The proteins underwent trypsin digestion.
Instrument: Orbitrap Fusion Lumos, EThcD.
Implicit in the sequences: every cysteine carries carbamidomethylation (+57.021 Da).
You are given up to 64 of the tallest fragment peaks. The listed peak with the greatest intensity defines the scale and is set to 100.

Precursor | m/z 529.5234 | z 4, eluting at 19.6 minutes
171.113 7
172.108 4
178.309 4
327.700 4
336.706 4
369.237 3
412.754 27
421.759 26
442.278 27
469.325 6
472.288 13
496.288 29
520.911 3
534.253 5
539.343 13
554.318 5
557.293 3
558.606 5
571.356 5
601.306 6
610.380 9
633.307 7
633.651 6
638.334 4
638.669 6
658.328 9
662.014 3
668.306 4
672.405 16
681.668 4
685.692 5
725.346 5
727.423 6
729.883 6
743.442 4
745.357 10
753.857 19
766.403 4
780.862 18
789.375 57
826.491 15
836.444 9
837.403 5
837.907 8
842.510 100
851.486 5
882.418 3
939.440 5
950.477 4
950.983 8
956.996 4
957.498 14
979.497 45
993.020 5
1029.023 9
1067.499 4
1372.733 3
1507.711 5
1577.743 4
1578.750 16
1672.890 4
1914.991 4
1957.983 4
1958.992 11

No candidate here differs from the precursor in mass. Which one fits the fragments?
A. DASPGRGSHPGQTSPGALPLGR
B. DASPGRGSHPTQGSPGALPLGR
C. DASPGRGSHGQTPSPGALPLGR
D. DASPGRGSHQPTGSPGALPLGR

The answer is DASPGRGSHGQTPSPGALPLGR, option C. Tally of matched b, y, c and z ions: 27 for A, 27 for B, 30 for C and 27 for D.

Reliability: 99%
Annotated peaks:
int(LG): 171.11
y4: 442.28
b17³⁺: 520.91
c11²⁺: 534.25
z5: 539.34
b18³⁺: 558.61
c6: 601.31
z6: 610.38
c13²⁺: 633.31
z20³⁺: 638.33
z20³⁺ M+1: 638.67
c7: 658.33
z21³⁺: 662.01
b14²⁺: 668.31
c15²⁺: 725.35
z15²⁺: 729.88
c8: 745.36
c16²⁺: 753.86
y16²⁺: 766.40
b17²⁺: 780.86
c17²⁺: 789.38
z17²⁺: 836.44
b18²⁺: 837.40
b18²⁺ M+1: 837.91
z9: 851.49
c9: 882.42
c10: 939.44
c20²⁺: 950.98
z20²⁺: 957.00
c21²⁺: 979.50
c11: 1067.50
z14+H: 1372.73
c17: 1577.74
z17+H: 1672.89
c21: 1957.98